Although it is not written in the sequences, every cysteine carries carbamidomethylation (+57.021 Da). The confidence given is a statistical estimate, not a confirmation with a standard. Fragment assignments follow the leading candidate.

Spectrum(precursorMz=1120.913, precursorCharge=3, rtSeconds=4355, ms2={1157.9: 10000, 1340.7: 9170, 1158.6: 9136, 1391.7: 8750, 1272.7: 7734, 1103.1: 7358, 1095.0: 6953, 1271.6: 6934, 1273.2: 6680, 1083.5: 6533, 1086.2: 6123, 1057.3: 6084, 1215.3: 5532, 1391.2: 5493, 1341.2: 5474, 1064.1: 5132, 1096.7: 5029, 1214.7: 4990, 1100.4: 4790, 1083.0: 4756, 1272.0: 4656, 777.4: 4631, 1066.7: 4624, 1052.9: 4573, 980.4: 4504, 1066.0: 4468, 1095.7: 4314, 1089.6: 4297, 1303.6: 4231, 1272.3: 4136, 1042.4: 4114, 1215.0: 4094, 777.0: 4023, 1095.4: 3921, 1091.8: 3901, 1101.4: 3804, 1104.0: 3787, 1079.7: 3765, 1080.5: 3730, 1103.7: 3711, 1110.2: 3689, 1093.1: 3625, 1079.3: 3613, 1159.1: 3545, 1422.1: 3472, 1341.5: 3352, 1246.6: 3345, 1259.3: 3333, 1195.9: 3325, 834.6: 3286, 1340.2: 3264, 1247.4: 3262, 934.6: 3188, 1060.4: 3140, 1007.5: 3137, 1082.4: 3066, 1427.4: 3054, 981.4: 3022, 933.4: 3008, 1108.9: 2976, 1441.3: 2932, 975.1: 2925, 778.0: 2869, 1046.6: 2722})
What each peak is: y15^2 834.6; y19^2 1057.3; y21^2 +SN 1157.9; y23^2 +DI 1271.6; y24^2 +H 1340.2; b8 933.4; b9 +I 1046.6
Sequence: GFFEVTHDISNLTCADFLRAPGVQTPVIVR isolated at M+1
Conf.: 55%
Other contenders: GFFEVTHDISN[Deamidated]LTCADFLRAPGVQTPVIVR, probability 15%; GFFEVTHDISNLTCADFLRAPGVQ[Deamidated]TPVIVR, probability 15%; something unlisted, probability 15%

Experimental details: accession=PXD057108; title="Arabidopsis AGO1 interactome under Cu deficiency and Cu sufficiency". The biological material was derived from Arabidopsis thaliana. The sample: strain: Col-0; material: seedlings; time: 12 days growth; extract: Strep-Tactin affinity purification of TST-AGO1 complexes. Proteins were subjected to digestion with trypsin. Measured on Orbitrap Fusion (CID). The fragment scans are low resolution (about ±0.5 m/z).